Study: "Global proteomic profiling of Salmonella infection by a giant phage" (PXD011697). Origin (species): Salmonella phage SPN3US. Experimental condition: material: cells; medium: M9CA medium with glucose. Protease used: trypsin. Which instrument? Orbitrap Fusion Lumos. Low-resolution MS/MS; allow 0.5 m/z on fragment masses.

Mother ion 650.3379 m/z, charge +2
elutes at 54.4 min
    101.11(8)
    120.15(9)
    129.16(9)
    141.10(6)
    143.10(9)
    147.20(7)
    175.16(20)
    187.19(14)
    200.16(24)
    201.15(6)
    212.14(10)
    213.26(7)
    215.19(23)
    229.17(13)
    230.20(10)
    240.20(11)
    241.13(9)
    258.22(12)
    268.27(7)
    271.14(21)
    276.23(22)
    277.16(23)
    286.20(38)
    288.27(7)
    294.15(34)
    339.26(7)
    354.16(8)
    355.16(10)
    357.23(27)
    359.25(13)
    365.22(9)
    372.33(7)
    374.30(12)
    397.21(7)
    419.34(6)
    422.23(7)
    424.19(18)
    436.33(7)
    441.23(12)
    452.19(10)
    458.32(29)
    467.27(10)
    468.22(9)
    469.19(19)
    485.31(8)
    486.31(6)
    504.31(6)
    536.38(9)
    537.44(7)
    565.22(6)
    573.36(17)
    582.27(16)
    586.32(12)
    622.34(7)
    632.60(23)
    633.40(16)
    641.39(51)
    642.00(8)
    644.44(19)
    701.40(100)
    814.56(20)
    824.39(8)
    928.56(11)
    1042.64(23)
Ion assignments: 175.16 is y1; 288.27 is y2; 359.25 is y3; 458.32 is y4; 573.36 is y5; 644.44 is y6; 701.40 is y7; 814.56 is y8; 928.56 is y9; 1042.64 is y10; 586.32 is y11++; 258.22 is b2; 372.33 is b3; 240.20 is b2-H2O; 354.16 is b3-H2O; 355.16 is b3-NH3; 469.19 is b4-NH3; 582.27 is b5-NH3; 824.39 is b8-H2O; 101.11 is a1; 641.39 is p-H2O++
First choice: QENNLGADVALR 99%
Formula: C53H90N18O20 | Precursor mass error: +2.6 ppm | Cleavages seen: 11 of 11 | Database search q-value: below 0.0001 | Order not fixed by the main ion series: none